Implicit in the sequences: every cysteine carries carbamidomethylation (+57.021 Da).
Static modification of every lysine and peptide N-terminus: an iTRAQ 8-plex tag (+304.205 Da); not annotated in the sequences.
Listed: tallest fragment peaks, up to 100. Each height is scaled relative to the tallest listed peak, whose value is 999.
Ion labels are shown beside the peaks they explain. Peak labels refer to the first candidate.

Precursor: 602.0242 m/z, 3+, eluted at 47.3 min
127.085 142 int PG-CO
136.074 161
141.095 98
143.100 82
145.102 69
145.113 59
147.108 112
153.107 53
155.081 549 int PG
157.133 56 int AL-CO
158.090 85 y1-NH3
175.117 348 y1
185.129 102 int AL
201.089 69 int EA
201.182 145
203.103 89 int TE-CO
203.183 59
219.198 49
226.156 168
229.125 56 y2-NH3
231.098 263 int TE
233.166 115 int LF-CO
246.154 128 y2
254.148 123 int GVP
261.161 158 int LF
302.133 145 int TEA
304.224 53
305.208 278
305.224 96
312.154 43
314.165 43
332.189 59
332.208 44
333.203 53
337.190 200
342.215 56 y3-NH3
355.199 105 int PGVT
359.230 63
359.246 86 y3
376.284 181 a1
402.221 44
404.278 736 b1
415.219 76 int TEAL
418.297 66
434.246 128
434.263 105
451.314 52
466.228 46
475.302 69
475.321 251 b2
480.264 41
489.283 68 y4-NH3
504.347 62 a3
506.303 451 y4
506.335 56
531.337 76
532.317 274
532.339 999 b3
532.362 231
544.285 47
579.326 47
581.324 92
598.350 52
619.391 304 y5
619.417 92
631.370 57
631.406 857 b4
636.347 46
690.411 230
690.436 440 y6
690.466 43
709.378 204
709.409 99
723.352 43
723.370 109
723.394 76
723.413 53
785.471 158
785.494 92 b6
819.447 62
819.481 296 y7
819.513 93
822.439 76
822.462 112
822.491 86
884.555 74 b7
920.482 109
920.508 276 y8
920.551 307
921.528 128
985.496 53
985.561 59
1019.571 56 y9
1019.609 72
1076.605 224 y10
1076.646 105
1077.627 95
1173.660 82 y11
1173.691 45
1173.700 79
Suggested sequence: VAGVPGVTEALFLAR
P(correct): 99%
Runners-up: -
Chemical formula: C76[13C]7H138N21[15N]O22; Mass error: -3.0 ppm; Share of listed intensity explained: 57%; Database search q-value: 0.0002; Observed mass: 1803.051 Da; Residues whose order the peaks leave open: none
Apparently also in the isolation window: EFQLYVSGVFTGR, 3+, precursor 602.99. Ions: 579.33 (y5), 581.32 (b2), 636.35 (y6), 709.38 (b3), 822.44 (y8), 822.46 (b4)

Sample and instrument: Organism: Arachis hypogaea. The sample: run type: fraction series; material: shell; extract: high-pH reversed-phase peptide fraction; itraq channels: mixed treatment conditions. Peptides were produced with trypsin as the protease. The data come from TripleTOF 5600.